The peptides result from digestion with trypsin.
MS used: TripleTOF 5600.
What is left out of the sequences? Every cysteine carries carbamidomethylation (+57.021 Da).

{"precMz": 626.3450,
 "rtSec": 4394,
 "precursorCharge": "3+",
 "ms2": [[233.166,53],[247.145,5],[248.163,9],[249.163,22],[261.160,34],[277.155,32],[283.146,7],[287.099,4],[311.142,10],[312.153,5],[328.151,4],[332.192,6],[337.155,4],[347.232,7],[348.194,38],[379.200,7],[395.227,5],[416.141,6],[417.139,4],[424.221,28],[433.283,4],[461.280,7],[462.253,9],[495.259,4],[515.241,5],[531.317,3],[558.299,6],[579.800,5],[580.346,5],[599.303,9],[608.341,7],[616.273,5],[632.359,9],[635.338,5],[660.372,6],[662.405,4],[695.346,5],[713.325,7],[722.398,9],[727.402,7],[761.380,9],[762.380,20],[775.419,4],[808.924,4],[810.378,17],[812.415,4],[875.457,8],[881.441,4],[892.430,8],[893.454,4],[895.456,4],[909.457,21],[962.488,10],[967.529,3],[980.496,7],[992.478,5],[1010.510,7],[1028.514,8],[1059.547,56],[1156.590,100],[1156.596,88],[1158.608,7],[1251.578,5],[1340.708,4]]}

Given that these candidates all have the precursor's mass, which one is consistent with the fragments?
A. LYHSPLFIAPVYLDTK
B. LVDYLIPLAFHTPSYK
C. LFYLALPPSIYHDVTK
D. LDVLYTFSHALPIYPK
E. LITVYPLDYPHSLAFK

LFYLALPPSIYHDVTK, listed as C. The b and y ions that match come to 2 for A, 1 for B, 16 for C, 1 for D and 1 for E.

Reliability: 0.99
Fragment assignments:
| m/z | ion |
|---|---|
| 248.163 | y(2) |
| 347.232 | y(3) |
| 462.253 | y(4) |
| 599.303 | y(5) |
| 762.380 | y(6) |
| 875.457 | y(7) |
| 962.488 | y(8) |
| 1059.547 | y(9) |
| 1156.596 | y(10) |
| 635.338 | y(11)^2 |
| 1340.708 | y(12) |
| 727.402 | y(13)^2 |
| 808.924 | y(14)^2 |
| 261.160 | b(2) |
| 424.221 | b(3) |
| 608.341 | b(5) |
| 233.166 | a(2) |
| 580.346 | a(5) |
| 277.155 | int YL |
| 395.227 | int LPPS |
| 495.259 | int FYLA |
| 695.346 | int PPSIYH |
| 713.325 | int PSIYHD |